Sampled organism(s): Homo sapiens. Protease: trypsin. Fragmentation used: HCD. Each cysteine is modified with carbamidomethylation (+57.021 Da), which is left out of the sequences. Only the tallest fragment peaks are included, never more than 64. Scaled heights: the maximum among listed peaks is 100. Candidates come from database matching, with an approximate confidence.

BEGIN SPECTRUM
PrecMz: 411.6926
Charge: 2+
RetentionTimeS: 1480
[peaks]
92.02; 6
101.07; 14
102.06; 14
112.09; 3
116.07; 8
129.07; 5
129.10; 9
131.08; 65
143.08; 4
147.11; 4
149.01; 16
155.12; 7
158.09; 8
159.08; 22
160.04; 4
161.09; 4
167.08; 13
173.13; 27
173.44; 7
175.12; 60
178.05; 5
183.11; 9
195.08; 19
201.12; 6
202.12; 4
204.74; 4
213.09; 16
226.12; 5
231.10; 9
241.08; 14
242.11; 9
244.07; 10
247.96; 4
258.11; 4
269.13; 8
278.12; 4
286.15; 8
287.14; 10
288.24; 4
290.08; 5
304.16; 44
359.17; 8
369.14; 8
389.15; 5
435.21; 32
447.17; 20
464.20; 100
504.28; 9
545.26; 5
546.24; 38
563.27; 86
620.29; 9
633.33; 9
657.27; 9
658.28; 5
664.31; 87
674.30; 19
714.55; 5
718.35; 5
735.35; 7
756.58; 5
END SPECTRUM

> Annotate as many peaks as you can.
175.12 (y1 +R) | 304.16 (y2 +E) | 464.20 (y3 +C) | 563.27 (y4 +V) | 664.31 (y5 +T) | 735.35 (y6 +A) | 159.08 (b2 +SA) | 158.09 (y1-17) | 286.15 (y2-18) | 287.14 (y2-17) | 447.17 (y3-17) | 545.26 (y4-18) | 546.24 (y4-17) | 359.17 (y6-18(2+)) | 242.11 (b3-18) | 131.08 (a2) | 173.13 (internal-TV-28) | 183.11 (internal-TV-18) | 201.12 (internal-TV) | 290.08 (internal-CE) | 389.15 (internal-VCE) | 102.06 (imm. E) | 112.09 (imm. R-17)

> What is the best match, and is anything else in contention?
SATVCER (prob. 0.99)

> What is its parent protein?
Stromal cell-derived factor 2 (SDF2, Q99470), residues 76 to 82.

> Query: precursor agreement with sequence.
The theoretical m/z is 411.6924, which gives an error of +0.6 ppm.